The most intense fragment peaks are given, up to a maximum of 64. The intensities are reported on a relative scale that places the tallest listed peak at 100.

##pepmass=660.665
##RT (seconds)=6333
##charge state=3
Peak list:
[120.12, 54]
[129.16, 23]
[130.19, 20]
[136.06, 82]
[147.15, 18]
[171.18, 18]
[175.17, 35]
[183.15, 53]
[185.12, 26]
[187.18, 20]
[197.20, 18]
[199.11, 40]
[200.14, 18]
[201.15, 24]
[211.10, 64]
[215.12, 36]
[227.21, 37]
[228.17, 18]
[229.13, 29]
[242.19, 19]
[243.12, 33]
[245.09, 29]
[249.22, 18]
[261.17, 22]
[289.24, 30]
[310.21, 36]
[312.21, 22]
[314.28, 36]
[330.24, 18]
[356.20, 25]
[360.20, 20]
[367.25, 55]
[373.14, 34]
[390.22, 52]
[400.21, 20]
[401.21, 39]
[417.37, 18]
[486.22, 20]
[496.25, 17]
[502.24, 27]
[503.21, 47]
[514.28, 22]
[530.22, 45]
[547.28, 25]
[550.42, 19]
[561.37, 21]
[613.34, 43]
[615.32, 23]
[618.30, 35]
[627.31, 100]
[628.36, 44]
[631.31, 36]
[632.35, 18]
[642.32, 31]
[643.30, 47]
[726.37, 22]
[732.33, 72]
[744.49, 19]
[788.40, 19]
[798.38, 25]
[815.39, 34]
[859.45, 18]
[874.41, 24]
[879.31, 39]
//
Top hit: (+26)-LAVGYTLDELM(ox)NDITGGR (probable, 90%)
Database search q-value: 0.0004
Fragment matches:
y1 +R 175.17
y3 +GG 289.24
y4 +T 390.22
y5 +I 503.21
y6 +D 618.30
y7 +N 732.33
y8 +M(ox) 879.31
y10(2+) +EL 561.37
b2 +(+26)-LA 211.10
b3 +V 310.21
b4 +G 367.25
b5 +Y 530.22
b6 +T 631.31
b7 +L 744.49
b8 +D 859.45
y14-H2O(2+) 798.38
b6-H2O 613.34
a2 183.15
a5 502.24
y5-NH3 or b9-H2O(2+) 486.22
imm Y 136.06
b6+i 632.35

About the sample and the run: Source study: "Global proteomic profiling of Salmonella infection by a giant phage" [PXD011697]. The analysed material came from Salmonella phage SPN3US. Sample conditions: material: cells; medium: M9CA medium with glucose. Enzyme used for proteolysis: trypsin. Recorded on Orbitrap Fusion Lumos. MS2 resolution: low (0.5 m/z tolerance).